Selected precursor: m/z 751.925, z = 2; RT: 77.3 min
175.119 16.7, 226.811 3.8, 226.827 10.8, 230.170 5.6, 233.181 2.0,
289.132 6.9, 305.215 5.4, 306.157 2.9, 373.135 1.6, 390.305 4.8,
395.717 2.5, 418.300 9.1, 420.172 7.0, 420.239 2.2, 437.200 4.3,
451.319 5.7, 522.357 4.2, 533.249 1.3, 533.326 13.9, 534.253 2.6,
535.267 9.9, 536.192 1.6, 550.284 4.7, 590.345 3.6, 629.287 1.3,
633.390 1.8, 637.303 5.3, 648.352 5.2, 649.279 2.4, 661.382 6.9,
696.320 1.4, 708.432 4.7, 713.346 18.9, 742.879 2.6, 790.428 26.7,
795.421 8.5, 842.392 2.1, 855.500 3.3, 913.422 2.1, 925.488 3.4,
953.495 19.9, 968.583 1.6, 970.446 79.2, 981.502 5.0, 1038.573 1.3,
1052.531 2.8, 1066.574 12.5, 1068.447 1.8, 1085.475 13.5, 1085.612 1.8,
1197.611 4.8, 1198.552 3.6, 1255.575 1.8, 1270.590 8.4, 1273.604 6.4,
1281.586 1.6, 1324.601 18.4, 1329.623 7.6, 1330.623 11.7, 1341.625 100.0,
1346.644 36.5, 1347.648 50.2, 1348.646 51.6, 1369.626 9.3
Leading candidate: [TMTpro]-DDIFWAK[TMTpro]
Confidence: probable, 90%
Elemental formula: C59[13C]14H109N11[15N]4O18 | Theoretical neutral mass: 1501.8426 Da | Order not fixed by the main ion series: none
Fragment assignments: 1066.574 -> y6-NH3 | 535.267 -> b2 | 795.421 -> b4 | 451.319 -> y1 | 305.215 -> tag ion | 648.352 -> b3 | 981.502 -> b5 | 708.432 -> y3 | 522.357 -> y2 | 855.500 -> y4 | 1052.531 -> b6 | 420.239 -> b1 | 968.583 -> y5
Probable co-eluting peptide: [TMTpro]-LDGAEYLMMR [z=2] - 175.119 -> y1 | 306.157 -> y2 | 437.200 -> y3 | 533.326 -> b2 | 550.284 -> y4 | 590.345 -> b3 | 661.382 -> b4 | 713.346 -> y5 | 790.428 -> b5 | 842.392 -> y6 | 913.422 -> y7 | 953.495 -> b6 | 970.446 -> y8 | 1085.475 -> y9 | 1197.611 -> b8

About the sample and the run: The enzyme used for digestion was trypsin. The instrument used was Orbitrap Fusion Lumos.